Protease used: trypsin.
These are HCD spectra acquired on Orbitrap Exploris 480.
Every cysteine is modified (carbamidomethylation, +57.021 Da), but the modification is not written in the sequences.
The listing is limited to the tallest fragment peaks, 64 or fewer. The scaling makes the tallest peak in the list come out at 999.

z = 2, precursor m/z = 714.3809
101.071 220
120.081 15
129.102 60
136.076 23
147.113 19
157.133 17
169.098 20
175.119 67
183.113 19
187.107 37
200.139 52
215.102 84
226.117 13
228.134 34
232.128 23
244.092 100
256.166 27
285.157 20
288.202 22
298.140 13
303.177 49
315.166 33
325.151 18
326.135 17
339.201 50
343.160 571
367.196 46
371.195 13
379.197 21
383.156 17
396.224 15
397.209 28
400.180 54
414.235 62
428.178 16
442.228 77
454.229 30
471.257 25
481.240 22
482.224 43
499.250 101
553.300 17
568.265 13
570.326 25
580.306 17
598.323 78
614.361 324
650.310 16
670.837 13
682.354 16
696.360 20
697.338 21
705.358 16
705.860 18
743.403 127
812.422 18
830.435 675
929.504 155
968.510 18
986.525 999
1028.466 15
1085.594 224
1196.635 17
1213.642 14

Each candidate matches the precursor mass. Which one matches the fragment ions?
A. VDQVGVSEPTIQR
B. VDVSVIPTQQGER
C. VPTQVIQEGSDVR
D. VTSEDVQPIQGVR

The answer is A. Matches (b and y ions) = 14 for A, 3 for B, 1 for C and 1 for D.

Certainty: confident, 99%
Fragment matches: y_1 at 175.119 | y_2 at 303.177 | y_5 at 614.361 | y_6 at 743.403 | y_7 at 830.435 | y_8 at 929.504 | y_9 at 986.525 | y_10 at 1085.594 | y_11 at 1213.642 | b_2 at 215.102 | b_3 at 343.160 | b_4 at 442.228 | b_5 at 499.250 | b_6 at 598.323 | y_7-H2O at 812.422 | y_9-H2O at 968.510 | y_11-NH3 at 1196.635 | b_3-H2O at 325.151 | b_3-NH3 at 326.135 | b_5-H2O at 481.240 | b_5-NH3 at 482.224 | b_6-H2O at 580.306 | a_2 at 187.107 | a_3 at 315.166 | a_4 at 414.235 | a_5 at 471.257 | a_6 at 570.326 | p-NH3 2+ at 705.860 | internal QV-CO at 200.139 | internal QV at 228.134 | internal DQ at 244.092 | internal VGV at 256.166 | internal QVG at 285.157 | internal DQVG at 400.180 | imm(Q) at 101.071